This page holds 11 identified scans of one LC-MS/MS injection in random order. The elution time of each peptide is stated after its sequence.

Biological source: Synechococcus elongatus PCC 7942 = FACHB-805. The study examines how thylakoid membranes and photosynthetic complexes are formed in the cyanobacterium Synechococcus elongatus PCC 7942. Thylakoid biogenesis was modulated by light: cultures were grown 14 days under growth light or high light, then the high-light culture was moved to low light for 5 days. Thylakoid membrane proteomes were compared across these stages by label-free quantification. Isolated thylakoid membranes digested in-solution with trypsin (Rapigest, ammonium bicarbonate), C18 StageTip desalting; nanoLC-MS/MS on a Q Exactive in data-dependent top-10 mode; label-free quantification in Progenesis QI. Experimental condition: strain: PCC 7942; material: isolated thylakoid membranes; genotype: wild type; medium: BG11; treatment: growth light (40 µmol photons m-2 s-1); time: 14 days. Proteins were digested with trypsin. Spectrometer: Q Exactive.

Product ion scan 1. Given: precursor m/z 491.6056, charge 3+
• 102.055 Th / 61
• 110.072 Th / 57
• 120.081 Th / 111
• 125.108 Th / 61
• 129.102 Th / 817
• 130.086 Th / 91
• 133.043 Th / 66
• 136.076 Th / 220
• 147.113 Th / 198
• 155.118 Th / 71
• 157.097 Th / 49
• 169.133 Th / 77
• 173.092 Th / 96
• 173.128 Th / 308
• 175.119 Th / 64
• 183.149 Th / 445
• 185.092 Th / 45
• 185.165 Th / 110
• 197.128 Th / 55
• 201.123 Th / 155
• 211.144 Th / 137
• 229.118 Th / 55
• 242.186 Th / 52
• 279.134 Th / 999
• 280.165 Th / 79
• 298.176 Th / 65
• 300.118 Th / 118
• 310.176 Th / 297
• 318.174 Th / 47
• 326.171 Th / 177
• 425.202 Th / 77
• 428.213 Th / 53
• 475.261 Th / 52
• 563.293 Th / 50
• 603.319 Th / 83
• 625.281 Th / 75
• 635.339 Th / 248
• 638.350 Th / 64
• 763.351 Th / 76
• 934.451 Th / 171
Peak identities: {"y1 +K": 147.113, "y2 +Y": 310.176, "y3 +D": 425.202, "y5 +PI": 635.339, "y5++": 318.174, "y8 +PSD": 934.451, "b2 +LS": 201.123, "b3 +P": 298.176, "y1-H2O": 129.102, "y1-NH3": 130.086, "b3-H2O": 280.165, "a2": 173.128, "int. PSD": 300.118, "int. DPI": 326.171, "int. KPSD": 428.213, "int. PSDPID": 625.281, "int. PIKPSD": 638.350, "immonium Y": 136.076}
Candidate: LSPIKPSDPIDYK
Reliability: firm
RT: 39.9 min

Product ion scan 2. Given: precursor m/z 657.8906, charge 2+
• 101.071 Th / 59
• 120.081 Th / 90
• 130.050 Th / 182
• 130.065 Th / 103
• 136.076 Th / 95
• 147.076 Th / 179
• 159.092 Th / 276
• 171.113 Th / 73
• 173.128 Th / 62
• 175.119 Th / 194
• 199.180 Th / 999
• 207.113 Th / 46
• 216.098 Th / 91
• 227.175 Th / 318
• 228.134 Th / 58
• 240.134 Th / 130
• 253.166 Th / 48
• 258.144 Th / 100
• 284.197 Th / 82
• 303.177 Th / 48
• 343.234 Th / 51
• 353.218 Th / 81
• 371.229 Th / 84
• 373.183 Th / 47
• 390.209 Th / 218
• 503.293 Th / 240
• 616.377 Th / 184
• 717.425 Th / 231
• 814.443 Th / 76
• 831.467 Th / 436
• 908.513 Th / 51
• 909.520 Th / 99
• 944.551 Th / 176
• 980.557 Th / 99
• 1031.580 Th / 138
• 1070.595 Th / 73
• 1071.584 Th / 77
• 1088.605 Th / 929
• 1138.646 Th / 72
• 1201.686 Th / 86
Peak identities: {"y1 +R": 175.119, "y2 +Q": 303.177, "y3 +S": 390.209, "y4 +L": 503.293, "y5 +L": 616.377, "y6 +T": 717.425, "y7 +N": 831.467, "y8 +L": 944.551, "y9 +S": 1031.580, "y10 +G": 1088.605, "y11 +L": 1201.686, "b2 +LL": 227.175, "b3 +G": 284.197, "b4 +S": 371.229, "y3-NH3": 373.183, "y7-NH3": 814.443, "y10-H2O": 1070.595, "y10-NH3": 1071.584, "b4-H2O": 353.218, "a2": 199.180, "a4": 343.234, "int. LG": 171.113, "int. NT": 216.098, "int. LN": 228.134, "int. LGS-H2O": 240.134, "int. LGS": 258.144, "immonium Q": 101.071}
Candidate: LLGSLNTLLSQR
Reliability: firm
RT: 58.9 min

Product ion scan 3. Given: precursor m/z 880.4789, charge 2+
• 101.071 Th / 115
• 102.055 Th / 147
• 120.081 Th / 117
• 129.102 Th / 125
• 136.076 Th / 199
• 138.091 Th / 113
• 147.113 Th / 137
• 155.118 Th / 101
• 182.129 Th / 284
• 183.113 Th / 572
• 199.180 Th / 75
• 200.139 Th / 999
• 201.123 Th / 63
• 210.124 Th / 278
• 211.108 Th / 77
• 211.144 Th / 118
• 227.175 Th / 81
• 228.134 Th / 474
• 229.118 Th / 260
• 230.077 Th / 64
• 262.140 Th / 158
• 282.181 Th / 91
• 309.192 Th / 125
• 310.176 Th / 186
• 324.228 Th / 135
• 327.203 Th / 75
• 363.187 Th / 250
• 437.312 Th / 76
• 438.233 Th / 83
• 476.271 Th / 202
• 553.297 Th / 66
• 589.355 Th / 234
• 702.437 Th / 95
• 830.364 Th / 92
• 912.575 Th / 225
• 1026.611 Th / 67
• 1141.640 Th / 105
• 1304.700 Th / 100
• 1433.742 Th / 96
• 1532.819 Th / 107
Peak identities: {"y1 +K": 147.113, "y2 +D": 262.140, "y3 +T": 363.187, "y4 +L": 476.271, "y5 +L": 589.355, "y6 +I": 702.437, "y8 +PL": 912.575, "y9 +N": 1026.611, "y10 +D": 1141.640, "y11 +Y": 1304.700, "y12 +E": 1433.742, "y13 +V": 1532.819, "b2 +QV": 228.134, "b3 +V": 327.203, "y1-H2O": 129.102, "b2-H2O": 210.124, "b2-NH3": 211.108, "b3-H2O": 309.192, "b3-NH3": 310.176, "b4-H2O": 438.233, "b7-H2O": 830.364, "a1": 101.071, "a2": 200.139, "int. LI-CO": 199.180, "int. VE-CO": 201.123, "int. PL": 211.144, "int. LI": 227.175, "int. VE": 229.118, "int. DN": 230.077, "int. PLI": 324.228, "int. PLIL": 437.312, "immonium E": 102.055, "immonium Y": 136.076}
Candidate: QVVEYDNPLILLTDK
Reliability: firm
RT: 68.7 min

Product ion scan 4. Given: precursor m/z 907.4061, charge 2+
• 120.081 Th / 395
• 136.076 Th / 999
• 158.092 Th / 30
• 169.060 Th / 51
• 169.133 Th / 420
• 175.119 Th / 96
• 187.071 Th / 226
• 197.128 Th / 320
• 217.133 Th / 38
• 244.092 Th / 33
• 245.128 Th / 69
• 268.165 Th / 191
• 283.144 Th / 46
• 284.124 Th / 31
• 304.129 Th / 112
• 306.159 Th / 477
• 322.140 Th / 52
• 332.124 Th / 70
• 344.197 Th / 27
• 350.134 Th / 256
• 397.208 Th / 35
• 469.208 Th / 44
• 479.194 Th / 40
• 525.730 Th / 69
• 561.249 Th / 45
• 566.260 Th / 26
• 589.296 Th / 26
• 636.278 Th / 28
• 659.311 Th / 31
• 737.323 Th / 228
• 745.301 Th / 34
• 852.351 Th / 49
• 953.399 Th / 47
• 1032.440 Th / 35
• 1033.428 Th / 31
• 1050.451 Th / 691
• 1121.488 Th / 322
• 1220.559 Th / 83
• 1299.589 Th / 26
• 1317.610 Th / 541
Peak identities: {"y1 +R": 175.119, "y2 +M": 306.159, "y5 +SQD": 636.278, "y6 +T": 737.323, "y7 +D": 852.351, "y8 +T": 953.399, "y9 +P": 1050.451, "y9++": 525.730, "y10 +A": 1121.488, "y10++": 561.249, "y11 +V": 1220.559, "y12 +P": 1317.610, "y12++": 659.311, "b2 +EG": 187.071, "b3 +Y": 350.134, "y1-NH3": 158.092, "y9-H2O": 1032.440, "y9-NH3": 1033.428, "y12-H2O": 1299.589, "b2-H2O": 169.060, "b3-H2O": 332.124, "b4-H2O": 479.194, "a3": 322.140, "int. PV-CO": 169.133, "int. PV": 197.128, "int. FP-CO": 217.133, "int. QD": 244.092, "int. FP": 245.128, "int. PVA": 268.165, "int. FPV": 344.197, "immonium F": 120.081, "immonium Y": 136.076}
Candidate: EGYFPVAPTDTSQDMR
Reliability: firm
RT: 51.1 min

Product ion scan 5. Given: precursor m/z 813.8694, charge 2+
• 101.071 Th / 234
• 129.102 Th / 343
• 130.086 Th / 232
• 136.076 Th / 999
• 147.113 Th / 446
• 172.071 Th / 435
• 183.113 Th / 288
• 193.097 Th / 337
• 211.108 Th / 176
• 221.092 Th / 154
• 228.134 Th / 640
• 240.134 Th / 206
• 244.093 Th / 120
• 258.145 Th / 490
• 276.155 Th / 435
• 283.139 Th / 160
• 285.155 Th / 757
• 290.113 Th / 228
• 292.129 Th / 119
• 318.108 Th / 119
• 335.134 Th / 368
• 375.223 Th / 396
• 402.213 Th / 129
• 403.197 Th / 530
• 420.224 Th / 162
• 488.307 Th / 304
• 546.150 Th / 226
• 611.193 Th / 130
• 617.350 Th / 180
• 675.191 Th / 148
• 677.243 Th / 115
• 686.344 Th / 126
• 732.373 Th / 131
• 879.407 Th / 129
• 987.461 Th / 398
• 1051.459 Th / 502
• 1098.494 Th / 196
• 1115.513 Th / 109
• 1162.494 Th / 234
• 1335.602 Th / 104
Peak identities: {"y1 +K": 147.113, "y2 +E": 276.155, "y3 +V": 375.223, "y4 +L": 488.307, "y5 +E": 617.350, "y6 +D": 732.373, "y7 +M(ox)": 879.407, "y9 +GD": 1051.459, "b2 +IN": 228.134, "b3 +G": 285.155, "y1-H2O": 129.102, "y1-NH3": 130.086, "y2-H2O": 258.145, "y9-CH4SO": 987.461, "y10-CH4SO": 1115.513, "y10-NH3": 1162.494, "y12-CH4SO": 1335.602, "b2-NH3": 211.108, "int. NG": 172.071, "int. GY-CO": 193.097, "int. GY": 221.092, "int. YQ": 292.129, "int. NGY": 335.134, "immonium Q": 101.071, "immonium Y": 136.076}
Candidate: INGYQGDM(ox)DELVEK
Reliability: firm
RT: 36.8 min

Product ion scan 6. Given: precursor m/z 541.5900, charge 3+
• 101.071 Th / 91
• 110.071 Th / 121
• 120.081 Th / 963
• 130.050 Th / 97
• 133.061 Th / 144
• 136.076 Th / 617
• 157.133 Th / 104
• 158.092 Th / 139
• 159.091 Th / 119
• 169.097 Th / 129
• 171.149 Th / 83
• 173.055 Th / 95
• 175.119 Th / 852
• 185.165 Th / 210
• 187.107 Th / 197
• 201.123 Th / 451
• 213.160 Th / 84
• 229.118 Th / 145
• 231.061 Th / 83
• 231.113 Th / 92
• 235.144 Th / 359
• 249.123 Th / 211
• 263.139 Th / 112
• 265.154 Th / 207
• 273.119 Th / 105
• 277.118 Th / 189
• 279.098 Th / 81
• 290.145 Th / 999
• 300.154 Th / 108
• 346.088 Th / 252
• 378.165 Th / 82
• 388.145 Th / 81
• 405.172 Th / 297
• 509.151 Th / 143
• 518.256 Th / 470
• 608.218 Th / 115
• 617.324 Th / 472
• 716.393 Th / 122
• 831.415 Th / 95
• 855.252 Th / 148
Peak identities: {"y1 +R": 175.119, "y2 +D": 290.145, "y3 +D": 405.172, "y4 +I": 518.256, "y5 +V": 617.324, "y6 +V": 716.393, "y7 +D": 831.415, "b2 +VY": 263.139, "b3 +D": 378.165, "b5 +DD": 608.218, "y1-NH3": 158.092, "y2-NH3": 273.119, "y3-NH3": 388.145, "a2": 235.144, "int. VI-CO": 185.165, "int. DL-CO": 201.123, "int. VI": 213.160, "int. DL": 229.118, "int. DD": 231.061, "int. YD": 279.098, "int. DLA": 300.154, "int. DDD": 346.088, "int. YDDD": 509.151, "immonium Y": 136.076}
Candidate: VYDDDLADVVIDDR
Reliability: firm
RT: 59.2 min

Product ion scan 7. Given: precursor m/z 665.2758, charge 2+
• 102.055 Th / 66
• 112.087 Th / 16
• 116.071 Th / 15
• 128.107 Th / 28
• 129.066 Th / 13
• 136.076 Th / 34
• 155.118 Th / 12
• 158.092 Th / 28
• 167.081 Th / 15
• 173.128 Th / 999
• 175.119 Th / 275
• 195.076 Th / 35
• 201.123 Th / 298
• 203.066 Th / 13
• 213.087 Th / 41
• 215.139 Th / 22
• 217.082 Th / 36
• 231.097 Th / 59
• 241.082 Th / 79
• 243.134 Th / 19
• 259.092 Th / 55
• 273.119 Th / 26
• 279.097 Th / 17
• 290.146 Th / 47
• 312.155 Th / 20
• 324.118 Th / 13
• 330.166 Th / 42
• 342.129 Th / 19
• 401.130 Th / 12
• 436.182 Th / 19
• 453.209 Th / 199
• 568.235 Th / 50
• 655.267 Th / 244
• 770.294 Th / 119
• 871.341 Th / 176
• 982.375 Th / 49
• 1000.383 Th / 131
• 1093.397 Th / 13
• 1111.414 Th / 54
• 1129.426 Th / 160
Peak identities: {"y1 +R": 175.119, "y2 +D": 290.146, "y3 +Y": 453.209, "y4 +D": 568.235, "y5 +S": 655.267, "y6 +D": 770.294, "y7 +T": 871.341, "y8 +E": 1000.383, "y9 +E": 1129.426, "b2 +SL": 201.123, "b3 +E": 330.166, "y1-NH3": 158.092, "y2-NH3": 273.119, "y8-H2O": 982.375, "y9-H2O": 1111.414, "b3-H2O": 312.155, "a2": 173.128, "int. DS": 203.066, "int. ET-H2O": 213.087, "int. LE-CO": 215.139, "int. TD": 217.082, "int. ET": 231.097, "int. EE-H2O": 241.082, "int. LE": 243.134, "int. EE": 259.092, "int. DY": 279.097, "immonium E": 102.055, "immonium R-NH3": 112.087, "immonium Y": 136.076}
Candidate: SLEETDSDYDR
Reliability: firm
RT: 28.2 min

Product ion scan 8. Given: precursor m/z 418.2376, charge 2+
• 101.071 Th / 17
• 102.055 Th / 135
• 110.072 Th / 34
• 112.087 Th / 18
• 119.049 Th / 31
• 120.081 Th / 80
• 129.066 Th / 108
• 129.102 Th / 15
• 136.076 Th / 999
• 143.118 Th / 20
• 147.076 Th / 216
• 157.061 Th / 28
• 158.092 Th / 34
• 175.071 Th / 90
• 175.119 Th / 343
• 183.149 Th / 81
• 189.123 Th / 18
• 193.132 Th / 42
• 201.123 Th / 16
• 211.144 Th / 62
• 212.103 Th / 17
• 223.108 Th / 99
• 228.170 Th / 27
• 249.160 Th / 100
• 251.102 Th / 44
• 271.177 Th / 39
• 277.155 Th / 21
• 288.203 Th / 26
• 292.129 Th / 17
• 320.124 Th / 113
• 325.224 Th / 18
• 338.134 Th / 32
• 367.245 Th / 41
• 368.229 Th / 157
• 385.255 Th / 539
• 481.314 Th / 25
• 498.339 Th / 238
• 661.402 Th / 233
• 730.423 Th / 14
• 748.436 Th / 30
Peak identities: {"y1 +R": 175.119, "y2 +L": 288.203, "y3 +P": 385.255, "y4 +L": 498.339, "y5 +Y": 661.402, "y6 +S": 748.436, "b2 +SS": 175.071, "b3 +Y": 338.134, "y1-NH3": 158.092, "y2-NH3": 271.177, "y3-H2O": 367.245, "y3-NH3": 368.229, "y4-NH3": 481.314, "y6-H2O": 730.423, "b2-H2O": 157.061, "b3-H2O": 320.124, "a2": 147.076, "int. LP-CO": 183.149, "int. LP": 211.144, "int. SY-CO": 223.108, "int. YL-CO": 249.160, "int. SY": 251.102, "int. YL": 277.155, "immonium R-NH3": 112.087, "immonium Y": 136.076}
Candidate: SSYLPLR
Reliability: firm
RT: 38.5 min

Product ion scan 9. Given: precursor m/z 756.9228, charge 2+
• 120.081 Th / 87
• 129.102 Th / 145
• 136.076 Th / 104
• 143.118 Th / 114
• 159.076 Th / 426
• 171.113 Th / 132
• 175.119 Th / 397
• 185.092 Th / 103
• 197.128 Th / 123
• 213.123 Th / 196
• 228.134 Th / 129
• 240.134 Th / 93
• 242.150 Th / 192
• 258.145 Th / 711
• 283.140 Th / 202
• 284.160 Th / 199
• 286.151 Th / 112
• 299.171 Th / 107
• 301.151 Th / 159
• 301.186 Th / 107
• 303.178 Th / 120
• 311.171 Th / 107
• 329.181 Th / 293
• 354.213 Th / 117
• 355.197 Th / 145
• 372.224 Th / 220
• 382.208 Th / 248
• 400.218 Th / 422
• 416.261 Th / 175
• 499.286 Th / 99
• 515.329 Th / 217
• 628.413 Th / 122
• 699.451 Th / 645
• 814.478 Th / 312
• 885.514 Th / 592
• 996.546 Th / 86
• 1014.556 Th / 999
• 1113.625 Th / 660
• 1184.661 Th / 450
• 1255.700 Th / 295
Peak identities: {"y1 +R": 175.119, "y2 +Q": 303.178, "y3 +L": 416.261, "y4 +V": 515.329, "y5 +I": 628.413, "y6 +A": 699.451, "y7 +D": 814.478, "y8 +A": 885.514, "y9 +E": 1014.556, "y10 +V": 1113.625, "y11 +A": 1184.661, "y12 +A": 1255.700, "b2 +TG": 159.076, "b3 +V": 258.145, "b4 +A": 329.181, "b5 +A": 400.218, "b6 +V": 499.286, "y2-NH3": 286.151, "y9-H2O": 996.546, "b3-H2O": 240.134, "b4-H2O": 311.171, "b5-H2O": 382.208, "a4": 301.186, "a5": 372.224, "int. VA-CO": 143.118, "int. VA": 171.113, "int. GVA": 228.134, "int. LQ": 242.150, "int. GVAA": 299.171}
Candidate: TGVAAVEADAIVLQR
Reliability: firm
RT: 52.2 min

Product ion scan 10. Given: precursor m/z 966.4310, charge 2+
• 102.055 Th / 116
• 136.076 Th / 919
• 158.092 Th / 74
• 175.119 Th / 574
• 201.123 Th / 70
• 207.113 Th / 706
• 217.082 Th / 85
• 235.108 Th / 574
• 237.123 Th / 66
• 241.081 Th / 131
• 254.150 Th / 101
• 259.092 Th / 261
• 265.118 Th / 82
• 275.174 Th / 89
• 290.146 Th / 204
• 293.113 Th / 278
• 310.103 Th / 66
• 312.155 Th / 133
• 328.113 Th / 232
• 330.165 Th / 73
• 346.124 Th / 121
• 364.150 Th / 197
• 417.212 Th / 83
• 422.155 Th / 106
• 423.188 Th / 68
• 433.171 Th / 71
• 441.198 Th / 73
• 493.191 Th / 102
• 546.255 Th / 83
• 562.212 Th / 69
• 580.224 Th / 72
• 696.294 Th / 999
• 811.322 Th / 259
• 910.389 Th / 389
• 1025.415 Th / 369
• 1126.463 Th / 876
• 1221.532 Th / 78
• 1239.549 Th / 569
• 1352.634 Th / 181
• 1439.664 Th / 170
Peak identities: {"y1 +R": 175.119, "y2 +D": 290.146, "y6": 696.294, "y7 +D": 811.322, "y8 +V": 910.389, "y9 +D": 1025.415, "y10 +T": 1126.463, "y11 +L": 1239.549, "y12 +L": 1352.634, "y13 +S": 1439.664, "b2 +AY": 235.108, "b3 +E": 364.150, "b4 +E": 493.191, "b5 +S": 580.224, "y1-NH3": 158.092, "y11-H2O": 1221.532, "b5-H2O": 562.212, "a2": 207.113, "int. SL": 201.123, "int. ES": 217.082, "int. EE-H2O": 241.081, "int. EE": 259.092, "int. YE-CO": 265.118, "int. YE": 293.113, "int. ESL-H2O": 312.155, "int. EES-H2O": 328.113, "int. ESL": 330.165, "int. EES": 346.124, "int. YEE": 422.155, "immonium E": 102.055, "immonium Y": 136.076}
Candidate: AYEESLLTDVDGGYEDR
Reliability: firm
RT: 55.9 min

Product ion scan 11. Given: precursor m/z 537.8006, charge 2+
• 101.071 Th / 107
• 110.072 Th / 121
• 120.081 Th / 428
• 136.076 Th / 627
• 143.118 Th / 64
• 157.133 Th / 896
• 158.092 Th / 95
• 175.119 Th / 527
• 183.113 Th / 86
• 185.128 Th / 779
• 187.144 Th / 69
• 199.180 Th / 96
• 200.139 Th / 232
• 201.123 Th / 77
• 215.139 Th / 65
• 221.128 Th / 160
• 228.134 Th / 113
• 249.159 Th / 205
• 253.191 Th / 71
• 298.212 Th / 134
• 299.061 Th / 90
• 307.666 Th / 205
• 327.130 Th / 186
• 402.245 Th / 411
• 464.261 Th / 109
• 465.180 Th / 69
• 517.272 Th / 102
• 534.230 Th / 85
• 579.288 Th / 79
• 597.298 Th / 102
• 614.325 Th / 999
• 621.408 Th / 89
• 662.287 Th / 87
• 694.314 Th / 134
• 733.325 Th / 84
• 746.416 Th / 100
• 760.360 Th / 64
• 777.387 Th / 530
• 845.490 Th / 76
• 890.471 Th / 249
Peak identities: {"y1 +R": 175.119, "y3 +NL": 402.245, "y4 +D": 517.272, "y5 +P": 614.325, "y5++": 307.666, "y6 +Y": 777.387, "y7 +I": 890.471, "b2 +AL": 185.128, "b3 +I": 298.212, "y1-NH3": 158.092, "y5-NH3": 597.298, "y6-NH3": 760.360, "a2": 157.133, "int. NL-CO": 200.139, "int. NL": 228.134, "int. PDN": 327.130, "immonium Y": 136.076}
Candidate: ALIYPDNLR
Reliability: firm
RT: 44.9 min